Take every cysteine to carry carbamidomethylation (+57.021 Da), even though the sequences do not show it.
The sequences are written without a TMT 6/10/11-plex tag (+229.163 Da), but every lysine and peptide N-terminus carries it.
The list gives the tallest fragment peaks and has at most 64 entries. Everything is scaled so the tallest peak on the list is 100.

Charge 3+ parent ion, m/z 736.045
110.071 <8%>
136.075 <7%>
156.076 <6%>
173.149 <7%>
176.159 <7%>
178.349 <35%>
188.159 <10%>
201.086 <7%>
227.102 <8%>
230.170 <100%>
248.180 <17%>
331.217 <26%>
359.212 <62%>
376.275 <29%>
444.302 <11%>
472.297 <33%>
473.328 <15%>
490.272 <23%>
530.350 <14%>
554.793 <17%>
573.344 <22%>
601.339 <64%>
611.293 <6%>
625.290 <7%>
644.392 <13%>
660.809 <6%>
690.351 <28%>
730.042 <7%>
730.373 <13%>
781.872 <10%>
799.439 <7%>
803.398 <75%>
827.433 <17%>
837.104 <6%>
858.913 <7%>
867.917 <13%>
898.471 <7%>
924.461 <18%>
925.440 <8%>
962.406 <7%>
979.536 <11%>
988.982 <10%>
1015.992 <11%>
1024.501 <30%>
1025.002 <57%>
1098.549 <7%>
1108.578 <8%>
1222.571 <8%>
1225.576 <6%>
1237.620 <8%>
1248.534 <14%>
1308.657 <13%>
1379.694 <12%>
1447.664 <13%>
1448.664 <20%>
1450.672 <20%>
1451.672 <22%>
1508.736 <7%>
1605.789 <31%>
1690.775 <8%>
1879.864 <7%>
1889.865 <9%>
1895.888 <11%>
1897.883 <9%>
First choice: no confident match
Observed mass: 2205.113 Da

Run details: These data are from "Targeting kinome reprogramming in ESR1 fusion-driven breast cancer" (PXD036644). Species listed for the study: Homo sapiens and Mus musculus. Recorded for this sample: material: patient-derived xenograft tumor; clinical group: ER-positive breast cancer; fraction: 04. Protein digestion was performed with trypsin. Spectra from LTQ Orbitrap, fragmentation method HCD.